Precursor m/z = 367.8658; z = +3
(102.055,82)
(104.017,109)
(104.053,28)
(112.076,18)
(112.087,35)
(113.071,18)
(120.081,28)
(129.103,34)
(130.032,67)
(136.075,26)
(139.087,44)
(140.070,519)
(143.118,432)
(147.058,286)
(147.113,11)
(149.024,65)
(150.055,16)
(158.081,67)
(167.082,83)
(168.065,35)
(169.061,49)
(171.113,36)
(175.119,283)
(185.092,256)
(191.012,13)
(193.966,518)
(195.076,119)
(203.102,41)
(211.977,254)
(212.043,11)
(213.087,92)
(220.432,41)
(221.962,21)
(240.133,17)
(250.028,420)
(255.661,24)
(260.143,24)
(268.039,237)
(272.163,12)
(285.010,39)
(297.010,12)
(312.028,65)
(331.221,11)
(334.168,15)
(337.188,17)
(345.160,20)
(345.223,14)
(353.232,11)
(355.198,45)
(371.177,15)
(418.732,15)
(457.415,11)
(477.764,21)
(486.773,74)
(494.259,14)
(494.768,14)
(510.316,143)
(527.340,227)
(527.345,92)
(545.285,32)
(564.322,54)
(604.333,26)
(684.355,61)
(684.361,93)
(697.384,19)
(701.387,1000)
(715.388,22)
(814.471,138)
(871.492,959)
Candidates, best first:
  ETGIC[+71.0371]PVRR 90%
Modifications: propionamide on C5 | Elemental formula: C45H80N16O14S | Bonds covered: 7 of 8 | Organism: Homo sapiens | Neutral mass: 1100.576 Da
Fragment annotation:
175.12  y1
331.22  y2
527.34  y4
701.39  y5
814.47  y6
272.16  y6+++
871.49  y7
486.77  y8++
510.32  y4-NH3
255.66  y4-NH3++
684.36  y5-NH3
477.76  y8-H2O++
213.09  b2-H2O
102.06  a1
203.10  a2
143.12  GI-CO internal
171.11  GI internal
345.16  GIC[+71.0371] internal
353.23  PVR internal
371.18  C[+71.0371]PV internal
112.09  Imm-R-NH3

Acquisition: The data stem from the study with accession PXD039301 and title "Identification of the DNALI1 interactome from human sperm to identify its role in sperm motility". The specimen is from Homo sapiens. Conditions of this sample: material: sperm; treatment: anti-DNALI1 immunoprecipitation; extract: immunoprecipitate, in-gel digest. The digestion used trypsin. Spectra were acquired on Orbitrap Fusion. Processing: isotope clusters collapsed and converted to charge 1; other peaks left as measured.